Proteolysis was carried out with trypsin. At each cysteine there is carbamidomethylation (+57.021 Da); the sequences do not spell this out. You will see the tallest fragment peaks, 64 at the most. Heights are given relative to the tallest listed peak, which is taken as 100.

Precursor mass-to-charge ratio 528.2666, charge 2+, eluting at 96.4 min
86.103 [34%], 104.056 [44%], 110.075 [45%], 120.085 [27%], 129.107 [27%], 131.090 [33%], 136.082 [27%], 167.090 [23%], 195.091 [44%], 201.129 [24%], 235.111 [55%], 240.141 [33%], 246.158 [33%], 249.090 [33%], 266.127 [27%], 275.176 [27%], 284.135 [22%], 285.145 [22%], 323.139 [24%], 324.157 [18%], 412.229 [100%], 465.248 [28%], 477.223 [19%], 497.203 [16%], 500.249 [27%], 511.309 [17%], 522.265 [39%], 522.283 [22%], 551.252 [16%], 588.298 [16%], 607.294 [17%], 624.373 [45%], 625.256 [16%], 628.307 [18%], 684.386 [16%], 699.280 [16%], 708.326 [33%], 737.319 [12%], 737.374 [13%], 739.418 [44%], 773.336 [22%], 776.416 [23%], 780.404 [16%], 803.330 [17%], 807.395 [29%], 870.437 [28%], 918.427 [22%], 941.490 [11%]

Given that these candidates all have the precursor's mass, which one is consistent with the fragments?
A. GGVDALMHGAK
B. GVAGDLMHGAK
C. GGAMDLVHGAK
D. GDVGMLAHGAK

GGAMDLVHGAK, candidate C. Looking at matched b and y ions, we get 3 for A, 2 for B, 7 for C and 2 for D.

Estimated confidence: very strong, 99%
Fragment matches: internal-HGA = 266.127 | y3 = 275.176 | y4 = 412.229 | internal-DLVH = 465.248 | y5 = 511.309 | y6 = 624.373 | y7 = 739.418 | y8 = 870.437 | y9 = 941.490